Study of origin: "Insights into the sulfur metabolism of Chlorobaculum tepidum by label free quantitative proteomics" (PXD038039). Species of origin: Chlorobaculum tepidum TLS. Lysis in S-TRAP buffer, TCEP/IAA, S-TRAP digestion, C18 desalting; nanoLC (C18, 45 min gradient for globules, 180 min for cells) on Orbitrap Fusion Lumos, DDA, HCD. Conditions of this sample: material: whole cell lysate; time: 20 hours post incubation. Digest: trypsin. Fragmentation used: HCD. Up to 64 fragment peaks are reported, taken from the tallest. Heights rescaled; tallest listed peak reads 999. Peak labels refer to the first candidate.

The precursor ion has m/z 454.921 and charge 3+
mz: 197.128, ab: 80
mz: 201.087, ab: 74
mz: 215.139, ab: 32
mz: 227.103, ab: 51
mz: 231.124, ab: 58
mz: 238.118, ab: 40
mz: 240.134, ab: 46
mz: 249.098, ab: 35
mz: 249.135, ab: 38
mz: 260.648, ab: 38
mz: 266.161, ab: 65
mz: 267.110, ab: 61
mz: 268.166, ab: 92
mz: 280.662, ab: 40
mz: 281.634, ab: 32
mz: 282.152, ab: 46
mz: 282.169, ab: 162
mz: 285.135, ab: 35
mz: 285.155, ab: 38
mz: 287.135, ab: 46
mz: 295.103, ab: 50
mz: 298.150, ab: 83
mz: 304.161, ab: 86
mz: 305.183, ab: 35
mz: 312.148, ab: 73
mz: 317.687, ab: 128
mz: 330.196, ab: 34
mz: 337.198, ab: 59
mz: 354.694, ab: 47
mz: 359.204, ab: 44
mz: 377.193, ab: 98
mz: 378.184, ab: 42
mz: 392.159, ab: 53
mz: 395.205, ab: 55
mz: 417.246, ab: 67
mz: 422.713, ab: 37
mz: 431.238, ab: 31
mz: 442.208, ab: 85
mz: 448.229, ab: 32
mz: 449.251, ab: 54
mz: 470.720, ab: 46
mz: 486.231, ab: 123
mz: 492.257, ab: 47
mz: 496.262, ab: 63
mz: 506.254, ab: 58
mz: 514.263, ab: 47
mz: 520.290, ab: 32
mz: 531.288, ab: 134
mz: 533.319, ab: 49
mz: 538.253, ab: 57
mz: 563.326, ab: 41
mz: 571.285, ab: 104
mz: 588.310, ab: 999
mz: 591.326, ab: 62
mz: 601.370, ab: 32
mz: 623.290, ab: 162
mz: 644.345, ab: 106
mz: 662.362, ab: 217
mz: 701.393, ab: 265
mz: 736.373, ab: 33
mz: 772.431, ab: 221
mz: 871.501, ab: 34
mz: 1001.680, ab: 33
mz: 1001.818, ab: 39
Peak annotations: y2 +ER (304.161); y3 +L (417.246); y4 +N (531.288); y5 +G (588.310); y6 +I (701.393); y7 +A (772.431); y8 +V (871.501); b2 +KH (266.161); b3 +E (395.205); b4 +P (492.257); b5 +V (591.326); b6 +A (662.362); y2-NH3 (287.135); y4-NH3 (514.263); y5-NH3 (571.285); b2-NH3 (249.135); b3-H2O (377.193); b4-NH3^2 (238.118); b6-H2O (644.345); a5 (563.326); internal PV (197.128); internal EP (227.103); internal HE-H2O (249.098); internal HE (267.110); internal PVA (268.166); internal IGN (285.155)
Hits:
1. KHEPVAIGNLER 99%
Modifications: none | Calculated monoisotopic mass: 1361.7415 Da | Backbone bonds with an ion: 9 of 11 | Source protein: Glutamate synthase, small subunit (gltD-1, Q8KF59)